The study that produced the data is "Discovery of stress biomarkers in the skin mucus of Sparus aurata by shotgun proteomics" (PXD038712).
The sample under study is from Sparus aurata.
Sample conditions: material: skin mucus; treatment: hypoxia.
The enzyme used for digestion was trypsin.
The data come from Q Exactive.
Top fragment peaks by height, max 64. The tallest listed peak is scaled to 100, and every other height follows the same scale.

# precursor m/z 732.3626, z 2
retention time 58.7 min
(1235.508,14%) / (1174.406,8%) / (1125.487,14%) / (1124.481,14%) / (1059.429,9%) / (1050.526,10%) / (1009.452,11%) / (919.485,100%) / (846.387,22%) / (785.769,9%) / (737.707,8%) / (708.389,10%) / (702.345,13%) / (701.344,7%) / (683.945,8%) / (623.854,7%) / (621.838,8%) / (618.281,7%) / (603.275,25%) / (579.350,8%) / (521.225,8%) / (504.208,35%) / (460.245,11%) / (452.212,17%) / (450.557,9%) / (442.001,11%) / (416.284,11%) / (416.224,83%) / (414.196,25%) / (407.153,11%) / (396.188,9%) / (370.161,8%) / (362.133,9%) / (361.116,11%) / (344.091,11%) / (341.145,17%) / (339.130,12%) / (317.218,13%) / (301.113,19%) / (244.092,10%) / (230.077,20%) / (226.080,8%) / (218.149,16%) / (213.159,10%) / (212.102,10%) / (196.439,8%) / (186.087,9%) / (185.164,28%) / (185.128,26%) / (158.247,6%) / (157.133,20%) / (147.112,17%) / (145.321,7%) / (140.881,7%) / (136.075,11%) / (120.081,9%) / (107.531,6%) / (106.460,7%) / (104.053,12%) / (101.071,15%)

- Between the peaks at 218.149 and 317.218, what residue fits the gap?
  Taking the difference yields 99.069, in agreement with valine (V), residue mass 99.068.

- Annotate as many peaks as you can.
  - 147.112: y1 +K
- 218.149: y2 +A
- 317.218: y3 +V
- 416.284: y4 +V
- 579.350: y5 +Y
- 708.389: y6 +E
- 919.485: y8 +PN
- 460.245: y8(2+)
- 1050.526: y9 +M
- 185.128: b2 +LA
- 414.196: b4 +ND
- 396.188: b4-H2O
- 157.133: a2
- 301.113: internal AND
- 341.145: internal PNE
- 361.116: internal NDM
- 407.153: internal NEY
- 504.208: internal PNEY
- 603.275: internal PNEYV
- 702.345: internal PNEYVV
- 104.053: immonium M
- 136.075: immonium Y

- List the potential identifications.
  LANDMPNEYVVAK, probability 99%